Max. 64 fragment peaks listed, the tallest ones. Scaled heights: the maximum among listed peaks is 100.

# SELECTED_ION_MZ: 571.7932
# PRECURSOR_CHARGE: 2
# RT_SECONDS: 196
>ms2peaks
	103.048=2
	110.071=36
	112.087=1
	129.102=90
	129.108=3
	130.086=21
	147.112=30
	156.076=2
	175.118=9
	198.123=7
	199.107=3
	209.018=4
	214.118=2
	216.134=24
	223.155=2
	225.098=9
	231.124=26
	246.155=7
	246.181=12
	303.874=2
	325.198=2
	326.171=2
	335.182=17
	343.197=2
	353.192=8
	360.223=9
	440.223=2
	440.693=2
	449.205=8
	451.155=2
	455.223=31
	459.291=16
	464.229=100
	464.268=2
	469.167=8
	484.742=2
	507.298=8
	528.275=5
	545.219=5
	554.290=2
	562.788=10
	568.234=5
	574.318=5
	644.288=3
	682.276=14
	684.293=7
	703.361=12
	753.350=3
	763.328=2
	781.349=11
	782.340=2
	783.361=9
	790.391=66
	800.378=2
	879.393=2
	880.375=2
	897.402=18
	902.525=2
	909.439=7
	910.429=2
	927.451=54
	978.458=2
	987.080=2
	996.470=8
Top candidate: SKHSEDVNVK - near certain, 99%
Chemical formula: C47H79N15O18 | Share of listed intensity explained: 84% | From protein: Monocarboxylate transporter 2 (SLC16A7, O60669) | Location: 454-463 | Neutral mass: 1141.572 Da | Order taken from the database: none
Labelled peaks:
mz,ion
147.112,y1
246.181,y2
360.223,y3
459.291,y4
574.318,y5
703.361,y6
790.391,y7
927.451,y8
464.229,y8++
528.275,y9++
216.134,b2
353.192,b3
440.223,b4
684.293,b6
783.361,b7
897.402,b8
449.205,b8++
996.470,b9
129.102,y1-H2O
130.086,y1-NH3
343.197,y3-NH3
909.439,y8-H2O
910.429,y8-NH3
455.223,y8-H2O++
198.123,b2-H2O
199.107,b2-NH3
335.182,b3-H2O
879.393,b8-H2O
880.375,b8-NH3
440.693,b8-NH3++
978.458,b9-H2O
325.198,a3
562.788,p-H2O++
214.118,VN internal
225.098,HS internal
469.167,HSED internal
110.071,H immonium

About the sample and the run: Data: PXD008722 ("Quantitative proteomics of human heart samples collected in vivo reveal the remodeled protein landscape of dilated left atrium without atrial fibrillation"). Organism of origin: Homo sapiens. Sample conditions: material: right atrium biopsy; clinical group: mitral valve regurgitation; fraction: 3. The proteins were cleaved with trypsin. How were the spectra acquired? On Q Exactive, using HCD.